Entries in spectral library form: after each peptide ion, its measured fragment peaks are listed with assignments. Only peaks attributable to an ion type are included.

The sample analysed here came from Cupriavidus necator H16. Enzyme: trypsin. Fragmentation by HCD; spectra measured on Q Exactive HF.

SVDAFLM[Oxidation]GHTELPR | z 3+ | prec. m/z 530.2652
110.072|3 = H immonium
120.081|20 = F immonium
159.077|3 = DA-CO internal
159.113|100 = a(2)
175.119|3 = y(1)
187.071|5 = DA internal
187.108|20 = b(2)
191.118|2 = AF-CO internal
215.103|2 = VD internal
219.113|2 = AF internal
233.165|3 = FL-CO internal
255.145|2 = y(2)-NH3
261.127|1 = LM[Oxidation] internal
261.160|1 = FL internal
272.172|11 = y(2)
302.135|9 = b(3)
332.197|1 = AFL internal
334.140|15 = DAF internal
367.700|2 = y(6)-H2O++
376.706|2 = y(6)++
385.256|5 = y(3)
405.216|2 = y(7)++
446.736|4 = y(8)-CH4SO++
447.223|4 = DAFL internal
469.730|1 = y(8)-H2O++
478.734|7 = y(8)++
503.276|6 = y(9)-CH4SO++
514.299|4 = y(4)
526.271|2 = y(9)-H2O++
535.277|10 = y(9)++
576.812|6 = y(10)-CH4SO++
599.806|2 = y(10)-H2O++
608.810|9 = y(10)++
612.330|3 = y(11)-CH4SO++
615.346|10 = y(5)
644.329|6 = y(11)++
669.844|16 = y(12)-CH4SO++
692.838|3 = y(12)-H2O++
693.337|3 = y(12)-H2O++ isotope
701.843|13 = y(12)++
752.405|7 = y(6)
791.415|1 = y(7)-H2O
809.426|21 = y(7)
892.463|13 = y(8)-CH4SO
956.462|9 = y(8)
1005.547|4 = y(9)-CH4SO
1069.545|4 = y(9)
Assignment confidence: high, 99%

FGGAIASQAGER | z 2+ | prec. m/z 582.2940
86.097|25 = L/I immonium
101.071|3 = Q immonium
120.081|43 = F immonium
129.066|2 = GA internal
157.134|3 = AI-CO internal
158.093|2 = y(1)-NH3
175.119|10 = y(1)
177.102|6 = a(2)
185.129|3 = AI internal
186.087|5 = GGA internal
205.097|15 = b(2)
216.098|5 = SQ internal
242.150|3 = GAI internal
257.125|3 = QAG internal
262.119|42 = b(3)
299.172|7 = GGAI internal
305.161|29 = a(4)
333.156|39 = b(4)
361.183|5 = y(3)
418.245|15 = a(5)
432.220|9 = y(4)
446.238|4 = b(5)
560.279|8 = y(5)
647.311|45 = y(6)
700.339|3 = y(7)-H2O
718.348|100 = y(7)
831.432|42 = y(8)
902.467|7 = y(9)
959.491|12 = y(10)
1016.512|14 = y(11)
Assignment confidence: high, 99%

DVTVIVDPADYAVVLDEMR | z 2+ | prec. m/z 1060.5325
173.129|6 = VT-CO internal
175.119|4 = y(1)
183.113|4 = VT-H2O internal
185.165|5 = VI-CO internal
187.108|9 = a(2)
201.123|10 = VT internal
213.160|6 = VI internal
215.103|11 = b(2)
284.124|3 = DPA internal
298.140|49 = b(3)-H2O
306.159|6 = y(2)
314.207|7 = TVI internal
316.150|32 = b(3)
328.186|8 = IVD internal
387.224|4 = a(4)
397.208|73 = b(4)-H2O
413.275|3 = VTVI internal
415.218|48 = b(4)
427.255|4 = VIVD internal
435.202|11 = y(3)
500.308|4 = a(5)
510.292|11 = b(5)-H2O
528.303|29 = b(5)
550.229|7 = y(4)
609.361|4 = b(6)-H2O
617.292|2 = PADYAV internal
627.372|5 = b(6)
663.313|9 = y(5)
689.837|3 = y(12)++
762.382|11 = y(6)
861.451|6 = y(7)
932.487|7 = y(8)
1095.550|15 = y(9)
1210.579|7 = y(10)
1281.615|5 = y(11)
1378.668|100 = y(12)
1476.676|2 = y(13)-NH3
1493.694|49 = y(13)
1592.763|41 = y(14)
1705.848|20 = y(15)
Assignment confidence: high, 99%

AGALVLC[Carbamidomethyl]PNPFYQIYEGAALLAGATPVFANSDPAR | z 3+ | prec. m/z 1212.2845
285.192|7 = a(4)
293.113|4 = YE internal
313.187|16 = b(4)
343.209|46 = y(3)
350.134|14 = YEG internal
384.260|7 = a(5)
412.255|23 = b(5)
421.171|4 = YEGA internal
497.345|5 = a(6)
525.339|29 = b(6)
534.254|4 = QIYE internal
657.375|5 = a(7)
659.310|4 = y(6)
685.370|25 = b(7)
730.347|5 = y(7)
747.343|5 = PNPFYQ internal
877.416|11 = y(8)
896.469|9 = b(9)
1073.537|87 = y(10)
1140.588|7 = b(11)
1174.585|42 = y(11)
1245.622|25 = y(12)
1284.635|8 = y(13)-H2O
1302.644|100 = y(13)
1355.675|8 = y(14)-H2O
1373.682|50 = y(14)
1431.708|14 = b(13)
1468.756|5 = y(15)-H2O
1486.765|21 = y(15)
1544.792|23 = b(14)
1599.849|6 = y(16)
1670.887|3 = y(17)
1707.856|5 = b(15)
Assignment confidence: high, 99%

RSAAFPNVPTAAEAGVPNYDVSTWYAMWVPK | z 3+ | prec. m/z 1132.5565
244.165|48 = y(2)
252.134|7 = PTA-H2O internal
270.144|5 = PTA internal
311.171|11 = PNV internal
341.181|10 = PTAA internal
343.233|13 = y(3)
375.167|9 = PNY internal
386.214|6 = b(4)
422.227|5 = b(8)++
470.224|18 = PTAAE internal
490.192|23 = PNYD internal
529.313|7 = y(4)
533.283|39 = b(5)
541.261|9 = PTAAEA internal
547.790|16 = b(11)-H2O++
556.796|7 = b(11)++
589.261|15 = PNYDV internal
592.314|16 = b(12)++
656.835|22 = b(13)++
660.353|8 = y(5)
692.354|12 = b(14)++
720.865|26 = b(15)++
731.390|9 = y(6)
744.378|11 = b(7)
770.399|5 = b(16)++
770.899|6 = b(16)++ isotope
815.452|22 = a(8)
843.447|98 = b(8)
894.455|11 = y(7)
920.430|8 = y(15)-NH3++
928.937|19 = y(15)++
929.438|24 = y(15)++ isotope
1041.548|7 = b(10)
1080.533|9 = y(8)
1112.585|12 = b(11)
1181.590|8 = y(9)
1183.619|15 = b(12)
1268.613|27 = y(10)
1367.682|9 = y(11)
1383.703|8 = b(14)
1440.722|27 = b(15)
1482.707|12 = y(12)
1511.797|43 = a(16)
1539.791|100 = b(16)
1645.770|8 = y(13)
1646.772|9 = y(13) isotope
1856.868|92 = y(15)
Assignment confidence: high, 99%

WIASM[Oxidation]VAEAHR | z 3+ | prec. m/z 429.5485
110.072|46 = H immonium
159.092|71 = W immonium
175.119|59 = y(1)
192.111|32 = y(3)++
272.176|67 = a(2)
312.178|17 = y(2)
383.215|93 = y(3)
415.203|17 = y(7)++
458.719|15 = y(8)++
462.239|19 = y(9)-CH4SO++
494.238|21 = y(9)++
512.258|74 = y(4)
583.296|100 = y(5)
682.364|49 = y(6)
Assignment confidence: high, 99%